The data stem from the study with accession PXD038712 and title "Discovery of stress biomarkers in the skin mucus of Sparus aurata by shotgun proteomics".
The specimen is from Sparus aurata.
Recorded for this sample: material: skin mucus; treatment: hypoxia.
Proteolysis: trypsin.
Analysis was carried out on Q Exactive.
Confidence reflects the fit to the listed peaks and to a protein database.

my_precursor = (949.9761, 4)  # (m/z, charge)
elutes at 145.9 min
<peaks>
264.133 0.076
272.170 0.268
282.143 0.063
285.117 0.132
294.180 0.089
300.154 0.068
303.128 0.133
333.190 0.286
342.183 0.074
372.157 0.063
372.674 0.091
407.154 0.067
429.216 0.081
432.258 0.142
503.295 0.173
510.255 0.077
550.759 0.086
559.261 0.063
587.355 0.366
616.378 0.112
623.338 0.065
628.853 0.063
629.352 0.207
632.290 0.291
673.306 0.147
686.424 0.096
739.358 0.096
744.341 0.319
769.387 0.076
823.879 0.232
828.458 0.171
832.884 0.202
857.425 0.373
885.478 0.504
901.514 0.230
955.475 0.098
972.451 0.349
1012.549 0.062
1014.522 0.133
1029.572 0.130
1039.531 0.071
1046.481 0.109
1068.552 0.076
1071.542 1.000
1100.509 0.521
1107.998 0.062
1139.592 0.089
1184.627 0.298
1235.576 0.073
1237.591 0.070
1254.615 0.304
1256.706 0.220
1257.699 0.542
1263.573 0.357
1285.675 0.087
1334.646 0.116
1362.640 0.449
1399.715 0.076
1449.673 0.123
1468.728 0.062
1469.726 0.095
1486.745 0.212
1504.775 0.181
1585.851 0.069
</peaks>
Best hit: QTRPAQSWLADPDAMEQGETPLTMLQSQVPMIVK
P(correct): 90%
Other possibilities: -
PTMs: none
Formula: C164H266N44O53S3
Calculated monoisotopic mass: 3795.8634 Da
Precursor mass error: +3.1 ppm
Source protein: Cullin-associated and neddylation-dissociated 1 (CAND1, A0A671W972)
Order taken from the database: Q1-S7, P12-L25, S27-Q28, P30-K34
Matched peaks:
* 587.355 = y5
* 294.180 = y5 2+
* 686.424 = y6
* 901.514 = y8
* 1029.572 = y9
* 769.387 = b7
* 955.475 = b8
* 1068.552 = b9
* 1139.592 = b10
* 1254.615 = b11
* 1012.549 = y9-NH3
* 1237.591 = b11-NH3
* 1334.646 = b12-NH3
* 1449.673 = b13-NH3